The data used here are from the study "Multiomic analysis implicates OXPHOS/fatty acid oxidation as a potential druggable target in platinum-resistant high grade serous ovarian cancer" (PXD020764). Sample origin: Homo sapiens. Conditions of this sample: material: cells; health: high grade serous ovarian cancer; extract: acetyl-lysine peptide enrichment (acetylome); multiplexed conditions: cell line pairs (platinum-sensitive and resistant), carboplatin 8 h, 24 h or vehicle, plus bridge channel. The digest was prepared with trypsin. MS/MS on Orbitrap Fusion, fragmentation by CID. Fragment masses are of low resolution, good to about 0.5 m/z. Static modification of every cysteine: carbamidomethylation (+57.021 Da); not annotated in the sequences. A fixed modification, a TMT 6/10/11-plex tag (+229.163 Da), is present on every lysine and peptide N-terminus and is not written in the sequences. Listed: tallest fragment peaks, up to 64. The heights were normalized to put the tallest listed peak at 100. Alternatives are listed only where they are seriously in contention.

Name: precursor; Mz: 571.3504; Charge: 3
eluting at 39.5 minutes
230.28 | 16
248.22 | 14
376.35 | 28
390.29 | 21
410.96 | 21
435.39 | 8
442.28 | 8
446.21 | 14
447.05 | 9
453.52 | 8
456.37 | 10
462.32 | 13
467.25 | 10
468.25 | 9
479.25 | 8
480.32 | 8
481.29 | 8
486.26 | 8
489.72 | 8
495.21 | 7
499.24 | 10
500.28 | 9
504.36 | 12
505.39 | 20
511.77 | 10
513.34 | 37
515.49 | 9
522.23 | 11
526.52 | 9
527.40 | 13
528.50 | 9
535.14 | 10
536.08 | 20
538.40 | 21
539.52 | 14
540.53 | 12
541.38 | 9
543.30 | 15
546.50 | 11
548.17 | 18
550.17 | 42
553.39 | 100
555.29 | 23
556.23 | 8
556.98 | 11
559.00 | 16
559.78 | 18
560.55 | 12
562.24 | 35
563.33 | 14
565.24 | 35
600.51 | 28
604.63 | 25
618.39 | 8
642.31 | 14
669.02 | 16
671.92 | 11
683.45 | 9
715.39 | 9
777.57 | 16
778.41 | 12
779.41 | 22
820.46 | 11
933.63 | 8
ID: GLLVAHLHEHK
Confidence: 99%
Lower-ranked matches: none
Chemical formula: C73[13C]8H132N20[15N]2O18
Theoretical neutral mass: 1711.0299 Da
Cleavages seen: 5 of 10
From protein: Phosphoinositide 3-kinase regulatory subunit 4 (PIK3R4, Q99570)
Location: 983-993
Taxon: Homo sapiens
Order not fixed by the main ion series: G1-A5, E9-H10
Peaks accounted for:
513.34	y2 or b3
565.24	precursor-H2O^3
376.35	y1
600.51	y8^2 or b9^2
779.41	y4
410.96	b6^2
536.08	b8^2
669.02	b10^2
642.31	y3
820.46	b6
467.25	b7^2
683.45	b5
515.49	y6^2
933.63	b7